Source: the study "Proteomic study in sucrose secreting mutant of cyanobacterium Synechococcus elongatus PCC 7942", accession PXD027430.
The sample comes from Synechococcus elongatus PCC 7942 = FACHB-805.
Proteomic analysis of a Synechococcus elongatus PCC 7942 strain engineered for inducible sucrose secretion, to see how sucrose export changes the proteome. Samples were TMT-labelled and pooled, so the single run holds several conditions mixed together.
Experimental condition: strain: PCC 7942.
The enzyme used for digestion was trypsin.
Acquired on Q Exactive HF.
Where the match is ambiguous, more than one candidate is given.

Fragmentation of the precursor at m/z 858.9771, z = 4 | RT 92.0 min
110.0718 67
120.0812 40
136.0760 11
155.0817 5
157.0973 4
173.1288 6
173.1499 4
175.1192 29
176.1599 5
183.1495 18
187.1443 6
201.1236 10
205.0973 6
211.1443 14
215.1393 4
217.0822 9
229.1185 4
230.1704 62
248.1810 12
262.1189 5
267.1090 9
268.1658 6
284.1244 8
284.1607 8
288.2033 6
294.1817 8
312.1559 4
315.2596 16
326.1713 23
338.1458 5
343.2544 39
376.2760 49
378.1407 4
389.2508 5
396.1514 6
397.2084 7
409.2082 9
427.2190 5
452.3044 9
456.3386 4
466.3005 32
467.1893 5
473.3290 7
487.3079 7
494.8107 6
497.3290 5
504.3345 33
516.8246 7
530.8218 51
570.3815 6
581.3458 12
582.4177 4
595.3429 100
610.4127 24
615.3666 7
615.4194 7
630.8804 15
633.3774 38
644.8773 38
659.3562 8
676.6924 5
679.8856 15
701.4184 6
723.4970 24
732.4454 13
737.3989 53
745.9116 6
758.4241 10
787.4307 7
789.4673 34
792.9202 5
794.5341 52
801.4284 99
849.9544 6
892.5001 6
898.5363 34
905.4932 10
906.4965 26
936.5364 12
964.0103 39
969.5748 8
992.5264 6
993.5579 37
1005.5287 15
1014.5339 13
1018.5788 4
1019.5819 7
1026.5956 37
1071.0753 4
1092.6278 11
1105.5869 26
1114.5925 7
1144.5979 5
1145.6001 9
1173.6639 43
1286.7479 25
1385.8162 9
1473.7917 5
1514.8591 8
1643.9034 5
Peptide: (+229.16)-ILNYVRPASDDQPLDTLSLVGFGVEQK(+229.16) [99%]
PTMs: a TMT 6/10/11-plex tag on the N-terminus and a TMT 6/10/11-plex tag on K27
Molecular formula: C149[13C]8H252N36[15N]2O47
Calculated monoisotopic mass: 3431.8706 Da
Bond coverage: 21 of 26
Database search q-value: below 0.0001
Annotated peaks:
120.08  immonium F
136.08  immonium Y
230.17  cleaved tag
262.12  GFG internal
315.26  a1
326.17  PLD internal
343.25  b1
376.28  y1
427.22  PLDT internal
456.34  b2
487.31  y2-NH3
494.81  b6++
504.33  y2
570.38  b3
615.37  y3-H2O
633.38  y3
679.89  b10++
732.45  y4
737.40  b11++
789.47  y5
792.92  b12-NH3++
801.43  b12++
849.95  b13++
906.50  b14++
936.54  y6
964.01  b15++
993.56  y7
1005.53  b16-H2O++
1014.53  b16++
1071.08  b17++
1092.63  y8
1105.59  b18-H2O++
1114.59  b18++
1473.79  b11
Likely interfering peptide: (+229.16)-LPGLIAHEEVIFGAPGEILTLR, charge 3, m/z 858.83; its peaks: y1 175.12, y2 288.20, y3 389.25, b3 497.33, b4 610.41, y5 615.42, b5 723.50, b6 794.53, y8 898.54, y9 969.57, y10 1026.60, y11 1173.66, y12 1286.75, y13 1385.82, y14 1514.86, y15 1643.90